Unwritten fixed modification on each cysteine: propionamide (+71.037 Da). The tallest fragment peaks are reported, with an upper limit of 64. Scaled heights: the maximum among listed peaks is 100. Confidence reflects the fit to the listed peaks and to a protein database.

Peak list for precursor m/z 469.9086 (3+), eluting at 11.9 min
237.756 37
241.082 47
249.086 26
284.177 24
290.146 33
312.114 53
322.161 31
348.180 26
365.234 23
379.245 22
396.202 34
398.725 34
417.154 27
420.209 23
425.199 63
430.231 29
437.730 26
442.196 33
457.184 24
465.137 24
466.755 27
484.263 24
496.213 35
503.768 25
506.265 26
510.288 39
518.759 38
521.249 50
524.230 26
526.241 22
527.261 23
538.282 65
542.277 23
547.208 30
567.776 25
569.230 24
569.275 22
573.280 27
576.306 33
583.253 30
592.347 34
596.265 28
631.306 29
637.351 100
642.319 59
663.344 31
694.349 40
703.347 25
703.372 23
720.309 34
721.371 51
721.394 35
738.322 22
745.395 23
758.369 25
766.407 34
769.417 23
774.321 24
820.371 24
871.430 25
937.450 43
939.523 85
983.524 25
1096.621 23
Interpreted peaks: 642.319: y5 | 983.524: y8 +LVE | 1096.621: y9 +L | 312.114: b2 +CH | 425.199: b3 +L | 538.282: b4 +L | 637.351: b5 +V | 766.407: b6 +E | 631.306: b10²⁺ | 510.288: a4
Peptide call: CHLLVEHETQK
Confidence: 99%
Mods: only the fixed ones
Formula: C60H98N18O19S
Precursor mass error: +4.5 ppm
Bond coverage: 6 of 10
Observed mass: 1406.704 Da

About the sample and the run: The biological source of the sample is Homo sapiens. Sample conditions: material: cerebral cortex; clinical group: Alzheimer disease; extract: sarkosyl-insoluble fraction. Digestion was done with trypsin. The mass spectrometer was timsTOF Pro.